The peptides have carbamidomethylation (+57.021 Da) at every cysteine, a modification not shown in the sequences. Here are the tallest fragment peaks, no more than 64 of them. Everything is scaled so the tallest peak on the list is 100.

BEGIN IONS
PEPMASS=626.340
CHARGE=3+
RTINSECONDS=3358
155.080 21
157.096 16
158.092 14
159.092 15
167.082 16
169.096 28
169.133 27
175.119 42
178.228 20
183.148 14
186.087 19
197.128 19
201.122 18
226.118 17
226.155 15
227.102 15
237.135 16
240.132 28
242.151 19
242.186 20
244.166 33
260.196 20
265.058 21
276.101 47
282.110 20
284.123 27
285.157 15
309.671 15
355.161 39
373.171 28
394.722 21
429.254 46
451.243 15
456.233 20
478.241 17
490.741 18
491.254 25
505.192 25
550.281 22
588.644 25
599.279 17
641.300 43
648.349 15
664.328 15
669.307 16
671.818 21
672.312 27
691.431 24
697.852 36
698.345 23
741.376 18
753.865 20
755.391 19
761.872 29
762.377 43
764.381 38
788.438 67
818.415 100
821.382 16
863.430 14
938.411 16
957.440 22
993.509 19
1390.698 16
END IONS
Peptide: IKLQIWDTAGQERYR (90%)
PTMs: none
Molecular formula: C84H133N25O24
Share of listed intensity explained: 23%
Cleavages seen: 5 of 14
Precursor neutral mass: 1875.998 Da
What each peak is:
mz,ion
175.119,y(1)
641.300,y(10)++
761.872,y(12)++
818.415,y(13)++
588.644,y(14)+++
242.186,b(2)
158.092,y(1)-NH3
169.133,b(3)-H2O++
159.092,imm. W
762.377,y(12)++ M+1

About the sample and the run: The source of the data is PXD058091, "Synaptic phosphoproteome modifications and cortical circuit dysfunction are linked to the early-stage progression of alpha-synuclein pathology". Sample organism: Mus musculus. Experimental condition: strain: C57; material: sensorimotor cortex homogenate; treatment: alpha-synuclein preformed fibrils; time: 3 months post-injection; extract: phosphopeptide enrichment (PolyMAC). For digestion, trypsin was used. Spectra were recorded on Orbitrap Fusion Lumos using HCD fragmentation.